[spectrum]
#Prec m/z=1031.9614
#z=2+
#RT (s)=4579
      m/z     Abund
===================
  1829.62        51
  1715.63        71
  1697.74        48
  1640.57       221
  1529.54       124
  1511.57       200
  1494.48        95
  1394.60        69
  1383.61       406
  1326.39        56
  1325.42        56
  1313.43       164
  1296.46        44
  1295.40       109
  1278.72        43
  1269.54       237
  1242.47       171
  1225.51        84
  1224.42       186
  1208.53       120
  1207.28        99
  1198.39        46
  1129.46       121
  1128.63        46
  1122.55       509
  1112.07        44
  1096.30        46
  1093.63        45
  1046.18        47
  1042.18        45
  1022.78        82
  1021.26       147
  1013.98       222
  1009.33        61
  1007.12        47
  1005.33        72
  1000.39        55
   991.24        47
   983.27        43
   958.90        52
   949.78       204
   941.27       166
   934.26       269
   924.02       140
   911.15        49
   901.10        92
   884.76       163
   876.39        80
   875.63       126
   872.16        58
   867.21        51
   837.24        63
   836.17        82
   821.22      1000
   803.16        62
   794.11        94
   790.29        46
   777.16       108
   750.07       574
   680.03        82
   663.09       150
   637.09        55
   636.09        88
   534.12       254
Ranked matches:
1. YMQEQNFTSIASEWNSK | 0.99
Precursor mass error: -0.9 ppm
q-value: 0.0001
Neutral mass: 2061.908 Da
Interpreted peaks:
y4 or b4-H2O 534.12
y5 or b5-NH3 663.09
b5 680.03
y6 750.07
b6-NH3 777.16
b6 794.11
y7-H2O 803.16
y7 821.22
y15++ 884.76
b7-NH3 924.02
y8 934.26
b7 941.27
y9 1021.26
p-H2O++ 1022.78
b8 1042.18
y10 1122.55
b9 1129.46
b10-H2O 1224.42
b10-H2O 13C 1225.51
b10 1242.47
y11 1269.54
b11-H2O 1295.40
b11 1313.43
y12 1383.61
y13-NH3 1494.48
y13 1511.57
b13 1529.54
y14 1640.57
b14-H2O 1697.74
b14 1715.63
b15 1829.62

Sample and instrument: The proteins underwent trypsin digestion. Spectra were acquired by CID fragmentation; the instrument was Orbitrap Fusion Lumos. Expect fragment mass errors of up to 0.5 m/z.